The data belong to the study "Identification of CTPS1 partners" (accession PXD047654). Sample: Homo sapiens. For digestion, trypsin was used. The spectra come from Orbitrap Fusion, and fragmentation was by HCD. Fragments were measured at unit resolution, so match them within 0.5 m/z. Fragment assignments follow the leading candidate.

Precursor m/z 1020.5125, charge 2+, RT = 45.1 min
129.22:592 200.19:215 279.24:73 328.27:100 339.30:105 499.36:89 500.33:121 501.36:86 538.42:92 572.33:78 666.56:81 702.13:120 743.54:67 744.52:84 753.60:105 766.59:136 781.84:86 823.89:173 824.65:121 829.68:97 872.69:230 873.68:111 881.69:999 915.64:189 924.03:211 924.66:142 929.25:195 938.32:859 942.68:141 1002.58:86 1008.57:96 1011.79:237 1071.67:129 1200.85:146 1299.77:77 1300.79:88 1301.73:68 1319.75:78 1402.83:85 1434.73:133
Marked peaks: y2 +LF (279.24) | b2 +AK (200.19) | b3 +K (328.27) | b5 +PI (538.42) | b6 +K (666.56) | b7 +Y (829.68) | b8 +L (942.68) | b9 +E (1071.67) | b10 +E (1200.85) | b12 +SD (1402.83) | b12 2+ (702.13) | b13 2+ +E (766.59) | b15 2+ +DD (881.69) | b16 2+ +L (938.32) | b8-H2O (924.66) | precursor-H2O 2+ (1011.79)
Peptide matches:
- AKKPIKYLEESDEDDLF (0.99)
Modified residues: none
Formula: C92H142N20O32
Calculated mass: 2039.0099 Da
Mass error: +0.3 ppm
Matched intensity: 53%
Bonds covered: 12 of 16
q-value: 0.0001
Taxon: Homo sapiens
Neutral mass: 2039.010 Da